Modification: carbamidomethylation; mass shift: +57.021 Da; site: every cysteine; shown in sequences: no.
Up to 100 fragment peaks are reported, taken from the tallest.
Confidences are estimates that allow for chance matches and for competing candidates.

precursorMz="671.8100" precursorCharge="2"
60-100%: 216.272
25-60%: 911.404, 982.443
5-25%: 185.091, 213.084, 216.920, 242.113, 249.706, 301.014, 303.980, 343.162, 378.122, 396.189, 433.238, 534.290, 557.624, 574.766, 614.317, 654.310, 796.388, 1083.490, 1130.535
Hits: {"GTTTADDFTQGTK": "99%"}
Calculated mass: 1341.6048 Da | Error: +0.5 ppm | Matched intensity: 39% | Protein match: Dihydropyrimidinase-related protein 3 (dpysl3, Q52PJ5) | Protein's organism: Danio rerio
Ion assignments: 433.238 (y4); 534.290 (y5); 796.388 (y7); 911.404 (y8); 982.443 (y9); 1083.490 (y10); 242.113 (b3-H2O); 343.162 (b4-H2O)

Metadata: Sampled organism(s): Danio rerio. Experimental condition: material: photoreceptor outer segments (retina); genotype: wild type sibling; time: adult, 5 months; extract: sucrose gradient enriched outer segments. The proteins were cleaved with trypsin. MS instrument: Q Exactive HF | fragmentation: HCD.